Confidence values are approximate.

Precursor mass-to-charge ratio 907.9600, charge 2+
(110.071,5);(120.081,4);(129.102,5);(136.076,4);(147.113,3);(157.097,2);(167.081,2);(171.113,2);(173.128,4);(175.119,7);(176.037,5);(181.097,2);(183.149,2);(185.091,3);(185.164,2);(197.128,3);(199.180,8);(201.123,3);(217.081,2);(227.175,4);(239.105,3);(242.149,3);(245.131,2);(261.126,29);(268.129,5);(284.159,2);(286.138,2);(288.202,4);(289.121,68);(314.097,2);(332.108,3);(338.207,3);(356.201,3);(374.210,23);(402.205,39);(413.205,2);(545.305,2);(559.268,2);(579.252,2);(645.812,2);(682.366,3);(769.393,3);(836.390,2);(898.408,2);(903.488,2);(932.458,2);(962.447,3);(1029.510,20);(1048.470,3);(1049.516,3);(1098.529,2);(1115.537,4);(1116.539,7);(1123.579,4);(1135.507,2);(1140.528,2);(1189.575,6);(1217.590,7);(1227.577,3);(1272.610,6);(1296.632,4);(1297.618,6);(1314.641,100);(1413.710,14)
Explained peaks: imm H = 110.07 | imm Y = 136.08 | internal SP-CO = 157.10 | internal SP-H2O = 167.08 | y1 = 175.12 | b1 = 176.04 | internal SP = 185.09 | internal VP = 197.13 | internal II-CO = 199.18 | internal II = 227.18 | a2 = 261.13 | internal PTS-H2O = 268.13 | internal PTS = 286.14 | y2 = 288.20 | b2 = 289.12 | b3-CH4SO = 338.21 | a3 = 374.21 | b3 = 402.21 | y4 = 545.31 | y5 = 682.37 | y6 = 769.39 | y7 = 932.46 | y8 = 1029.51 | y9-H2O = 1098.53 | b10-H2O = 1115.54 | y9 = 1116.54 | y10 = 1217.59 | y11-H2O = 1296.63 | y11-NH3 = 1297.62 | y11 = 1314.64 | y12 = 1413.71
Peptide: (+27.99)-M(+15.99)IIVPTSPYSHQELR, fairly confident
Matched intensity: 81% | Cleavages seen: 13 of 14 | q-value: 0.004 | Observed mass: 1813.905 Da

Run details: Species in the dataset: Spodoptera frugiperda and Trichoplusia ni. Proteins were subjected to digestion with trypsin. Fragment m/z values are singly charged equivalents where a charge could be assigned, and as recorded otherwise.